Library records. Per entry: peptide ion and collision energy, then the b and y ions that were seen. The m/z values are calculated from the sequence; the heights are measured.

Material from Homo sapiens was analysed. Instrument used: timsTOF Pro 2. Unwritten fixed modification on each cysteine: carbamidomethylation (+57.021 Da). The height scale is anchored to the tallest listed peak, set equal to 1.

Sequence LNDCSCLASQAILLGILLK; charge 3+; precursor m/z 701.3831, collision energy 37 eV
260.197[0.317] = y2
373.281[0.385] = y3
486.365[0.322] = y4
503.192[0.493] = b4
543.386[0.449] = y5
584.887[0.556] = y11(2+)
656.471[1.000] = y6
750.255[0.424] = b6
769.555[0.546] = y7
863.339[0.200] = b7
882.639[0.288] = y8
934.376[0.312] = b8
953.676[0.654] = y9
1081.734[0.371] = y10
1168.766[0.234] = y11
1220.503[0.190] = b11
1239.803[0.283] = y12

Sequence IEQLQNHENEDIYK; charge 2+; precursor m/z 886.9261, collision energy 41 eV
243.134[0.937] = b2
310.176[0.856] = y2
371.193[0.757] = b3
423.260[0.342] = y3
484.277[0.703] = b4
538.287[0.729] = y4
612.335[1.000] = b5
781.373[0.667] = y6
910.415[0.432] = y7
992.480[0.478] = b8
1047.474[0.270] = y8
1106.522[0.378] = b9
1161.517[0.549] = y9
1235.565[0.324] = b10
1463.676[0.459] = b12

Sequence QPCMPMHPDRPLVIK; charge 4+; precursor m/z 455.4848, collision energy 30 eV
260.197[0.843] = y2
359.265[0.702] = y3
420.769[1.000] = y7(2+)
469.295[0.776] = y8(2+)
537.825[0.702] = y9(2+)
569.402[0.492] = y5
603.345[0.761] = y10(2+)
614.242[0.754] = b5
651.871[0.448] = y11(2+)
717.391[0.492] = y12(2+)
725.503[0.321] = y6
745.283[0.410] = b6
780.368[0.336] = b13(2+)
840.530[0.269] = y7
937.583[0.642] = y8
1205.682[0.500] = y10
1302.735[0.388] = y11

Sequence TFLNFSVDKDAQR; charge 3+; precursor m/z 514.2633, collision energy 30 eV
366.685[0.432] = y6(2+)
374.215[0.342] = y3
459.736[0.440] = y8(2+)
489.242[0.038] = y4
533.270[0.359] = y9(2+)
590.291[1.000] = y10(2+)
617.337[0.461] = y5
646.833[0.581] = y11(2+)
710.351[0.077] = b6
720.367[0.291] = y12(2+)
732.363[0.983] = y6
831.432[0.367] = y7
918.464[0.350] = y8
1065.532[0.350] = y9

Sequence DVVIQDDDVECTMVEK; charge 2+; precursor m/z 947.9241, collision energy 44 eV
276.155[0.606] = y2
314.171[1.000] = b3
375.224[0.778] = y3
427.255[0.697] = b4
506.264[0.091] = y4
555.314[0.525] = b5
607.312[0.465] = y5
670.341[0.313] = b6
767.343[0.626] = y6
785.368[0.808] = b7
896.385[0.909] = y7
995.454[0.667] = y8
1110.481[0.879] = y9
1225.508[0.364] = y10
1340.534[0.556] = y11
1468.593[0.545] = y12

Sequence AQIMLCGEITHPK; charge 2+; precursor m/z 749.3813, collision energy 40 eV
313.187[0.387] = b3
381.224[0.393] = y3
444.228[1.000] = b4
482.272[0.347] = y4
557.312[0.676] = b5
595.356[0.410] = y5
724.399[0.312] = y6
774.364[0.237] = b7
781.420[0.543] = y7
941.451[0.884] = y8
1054.535[0.780] = y9
1185.575[0.399] = y10
1298.660[0.145] = y11
1426.718[0.243] = y12

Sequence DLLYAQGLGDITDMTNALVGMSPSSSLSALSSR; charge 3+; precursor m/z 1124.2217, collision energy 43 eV
349.183[0.558] = y3
505.266[0.490] = b4
533.304[0.381] = y5
546.288[0.721] = y11(2+)
576.303[0.320] = b5
620.336[0.708] = y6
683.835[1.000] = y14(2+)
704.361[0.456] = b6
733.420[0.340] = y7
761.383[0.476] = b7
820.452[0.061] = y8
825.430[0.633] = y17(2+)
874.467[0.354] = b8
907.484[0.354] = y9
931.488[0.347] = b9
994.516[0.571] = y10
1091.569[0.463] = y11
1178.601[0.197] = y12
1249.099[0.605] = y25(2+)
1260.647[0.068] = b12
1309.642[0.326] = y13
1334.152[0.238] = y27(2+)
1366.663[0.408] = y14
1465.732[0.061] = y15
1506.714[0.061] = b14

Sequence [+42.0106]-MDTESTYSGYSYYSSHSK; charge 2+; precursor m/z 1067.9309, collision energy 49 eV
390.133[0.519] = b3
458.236[0.698] = y4
519.176[1.000] = b4
545.268[0.179] = y5
606.208[0.462] = b5
707.255[0.377] = b6
708.331[0.887] = y6
870.319[0.481] = b7
871.394[0.557] = y7
957.351[0.217] = b8
958.427[0.642] = y8
1014.372[0.538] = b9
1121.490[0.717] = y9
1177.435[0.509] = b10
1178.511[0.481] = y10
1265.543[0.585] = y11